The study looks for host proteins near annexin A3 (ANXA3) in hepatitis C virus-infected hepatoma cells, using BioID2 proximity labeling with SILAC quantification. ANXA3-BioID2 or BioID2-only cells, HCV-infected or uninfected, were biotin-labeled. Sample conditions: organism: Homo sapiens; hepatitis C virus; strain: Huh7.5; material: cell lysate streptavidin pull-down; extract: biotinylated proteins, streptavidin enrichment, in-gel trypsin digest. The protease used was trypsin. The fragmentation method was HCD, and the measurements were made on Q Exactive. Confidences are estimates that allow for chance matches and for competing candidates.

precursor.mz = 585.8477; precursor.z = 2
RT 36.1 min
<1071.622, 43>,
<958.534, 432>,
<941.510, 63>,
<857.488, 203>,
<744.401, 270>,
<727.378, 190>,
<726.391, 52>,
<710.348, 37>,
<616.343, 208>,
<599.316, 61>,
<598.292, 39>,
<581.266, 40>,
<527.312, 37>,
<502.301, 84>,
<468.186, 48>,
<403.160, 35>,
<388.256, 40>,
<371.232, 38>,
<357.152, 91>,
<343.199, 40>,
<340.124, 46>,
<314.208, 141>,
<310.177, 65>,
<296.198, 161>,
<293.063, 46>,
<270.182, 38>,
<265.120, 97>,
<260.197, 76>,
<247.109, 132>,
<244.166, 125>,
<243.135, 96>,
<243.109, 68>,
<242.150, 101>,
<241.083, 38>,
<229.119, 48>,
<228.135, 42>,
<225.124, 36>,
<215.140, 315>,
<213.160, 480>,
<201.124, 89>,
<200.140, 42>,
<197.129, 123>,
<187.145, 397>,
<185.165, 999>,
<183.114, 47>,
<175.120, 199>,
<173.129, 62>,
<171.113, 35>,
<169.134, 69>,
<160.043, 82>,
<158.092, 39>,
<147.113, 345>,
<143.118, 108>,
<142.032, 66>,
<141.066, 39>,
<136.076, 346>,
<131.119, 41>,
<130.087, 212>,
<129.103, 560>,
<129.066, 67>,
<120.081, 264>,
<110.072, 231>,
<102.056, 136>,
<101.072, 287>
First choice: VLTLQNNQLK
Match probability: 0.99
Alternative assignments: nothing close
Mass error: +3.4 ppm; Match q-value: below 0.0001; Protein match: Leucine-rich repeat-containing G-protein coupled receptor 4 (LGR4, Q9BXB1); Location: 109-118; Precursor neutral mass: 1169.681 Da; Stretches of unproven order: none
Marked peaks: 147.113 -> y1 +K; 260.197 -> y2 +L; 388.256 -> y3 +Q; 502.301 -> y4 +N; 616.343 -> y5 +N; 744.401 -> y6 +Q; 857.488 -> y7 +L; 958.534 -> y8 +T; 1071.622 -> y9 +L; 213.160 -> b2 +VL; 314.208 -> b3 +T; 129.103 -> y1-H2O; 130.087 -> y1-NH3; 371.232 -> y3-NH3; 599.316 -> y5-NH3; 727.378 -> y6-NH3; 941.510 -> y8-NH3; 527.312 -> y9-H2O++; 296.198 -> b3-H2O; 185.165 -> a2; 187.145 -> internal-LT-CO; 197.129 -> internal-LT-H2O; 215.140 -> internal-LT; 242.150 -> internal-LQ; 243.109 -> internal-QN; 343.199 -> internal-TLQ; 357.152 -> internal-QNN; 101.072 -> immonium Q